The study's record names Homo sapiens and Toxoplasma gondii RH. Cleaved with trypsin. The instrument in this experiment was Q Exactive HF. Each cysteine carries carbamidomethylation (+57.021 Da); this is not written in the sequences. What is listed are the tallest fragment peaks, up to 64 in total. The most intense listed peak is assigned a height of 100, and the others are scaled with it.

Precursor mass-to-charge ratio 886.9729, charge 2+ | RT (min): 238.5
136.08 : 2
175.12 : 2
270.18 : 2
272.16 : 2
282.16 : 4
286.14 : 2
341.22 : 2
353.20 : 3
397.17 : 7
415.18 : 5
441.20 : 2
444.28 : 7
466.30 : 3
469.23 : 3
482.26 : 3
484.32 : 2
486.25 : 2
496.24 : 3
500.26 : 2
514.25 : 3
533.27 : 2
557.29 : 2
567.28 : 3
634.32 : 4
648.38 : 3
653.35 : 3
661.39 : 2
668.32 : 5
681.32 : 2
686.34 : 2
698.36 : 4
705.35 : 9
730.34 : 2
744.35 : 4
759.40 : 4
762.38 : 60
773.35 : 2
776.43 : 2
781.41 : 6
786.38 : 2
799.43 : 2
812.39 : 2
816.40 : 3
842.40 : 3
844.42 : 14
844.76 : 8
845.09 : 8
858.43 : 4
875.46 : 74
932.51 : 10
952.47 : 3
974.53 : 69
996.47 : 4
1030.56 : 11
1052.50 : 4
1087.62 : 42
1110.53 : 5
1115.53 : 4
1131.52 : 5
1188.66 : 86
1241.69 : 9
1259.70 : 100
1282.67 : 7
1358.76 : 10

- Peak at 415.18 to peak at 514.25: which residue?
  Observed difference: 99.07. Matching residue: valine (V). Residue mass: 99.07.

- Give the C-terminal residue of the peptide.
  R (arginine).

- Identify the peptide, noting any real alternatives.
  EGLDVATLVLGATQTER (0.99)

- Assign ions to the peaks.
  1259.70 (y(12)), 1188.66 (y(11)), 875.46 (y(8)), 974.53 (y(9)), 762.38 (y(7)), 1087.62 (y(10)), 1358.76 (y(13)), 1241.69 (y(12)-18), 705.35 (y(6)), 397.17 (b(4)-18), 781.41 (b(8)-18), 668.32 (b(7)-18), 415.18 (b(4)), 858.43 (y(8)-17), 634.32 (y(5)), 496.24 (b(5)-18), 567.28 (b(6)-18), 514.25 (b(5)), 799.43 (b(8)), 286.14 (internal GLD), 341.22 (internal VLGA), 175.12 (y(1)), 533.27 (y(4)), 686.34 (b(7))

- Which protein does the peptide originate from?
  Putative transmembrane protein (BN1205_054570, V4ZBY1, Toxoplasma gondii), residues 1677 to 1693.

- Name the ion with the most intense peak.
  That's y(12) at m/z 1259.70, in other words the last 12 residues (ATLVLGATQTER), charge 1+.

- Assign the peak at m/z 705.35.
  The peak at m/z 705.35 is the ion y(6), which here means the last 6 residues (ATQTER), charge 1+.

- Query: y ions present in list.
  y1, y4, y5, y6, y7, y8, y9, y10, y11, y12 and y13.